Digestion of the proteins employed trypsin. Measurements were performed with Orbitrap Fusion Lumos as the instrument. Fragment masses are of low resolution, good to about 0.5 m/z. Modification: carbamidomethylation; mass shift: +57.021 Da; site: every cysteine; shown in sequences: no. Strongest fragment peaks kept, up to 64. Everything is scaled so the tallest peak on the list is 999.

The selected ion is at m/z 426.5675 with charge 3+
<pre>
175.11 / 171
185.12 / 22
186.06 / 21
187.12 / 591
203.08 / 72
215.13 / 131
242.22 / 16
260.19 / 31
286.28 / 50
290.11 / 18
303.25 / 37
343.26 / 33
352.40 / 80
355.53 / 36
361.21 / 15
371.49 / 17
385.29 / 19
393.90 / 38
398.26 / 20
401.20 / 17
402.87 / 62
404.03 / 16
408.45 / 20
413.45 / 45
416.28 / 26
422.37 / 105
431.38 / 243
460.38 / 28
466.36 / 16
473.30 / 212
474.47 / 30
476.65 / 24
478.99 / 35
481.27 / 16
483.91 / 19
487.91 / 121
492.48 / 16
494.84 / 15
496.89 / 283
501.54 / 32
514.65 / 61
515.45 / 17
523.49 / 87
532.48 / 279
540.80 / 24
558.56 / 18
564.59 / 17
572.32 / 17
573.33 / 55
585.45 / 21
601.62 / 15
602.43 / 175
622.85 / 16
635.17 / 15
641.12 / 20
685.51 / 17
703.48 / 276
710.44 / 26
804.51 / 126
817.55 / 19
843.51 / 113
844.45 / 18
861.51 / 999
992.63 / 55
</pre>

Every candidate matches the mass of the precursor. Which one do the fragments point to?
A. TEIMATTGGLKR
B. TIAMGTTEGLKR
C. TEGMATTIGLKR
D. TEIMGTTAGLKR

Final answer: B, TIAMGTTEGLKR. b and y ion matches: 4 for A, 16 for B, 4 for C and 5 for D.

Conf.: near certain
Labelled peaks: 175.11 (y1), 187.12 (a2), 215.13 (b2), 303.25 (y2), 343.26 (y6-H2O²⁺), 352.40 (y6²⁺), 393.90 (y7-H2O²⁺), 398.26 (y3-H2O), 402.87 (y7²⁺), 416.28 (y3), 422.37 (y8-H2O²⁺), 431.38 (y8²⁺), 473.30 (y4), 474.47 (y4 iso1), 487.91 (y9-H2O²⁺), 496.89 (y9²⁺), 523.49 (y10-H2O²⁺), 532.48 (y10²⁺), 585.45 (y5-NH3), 602.43 (y5), 703.48 (y6), 804.51 (y7), 843.51 (y8-H2O), 861.51 (y8), 992.63 (y9)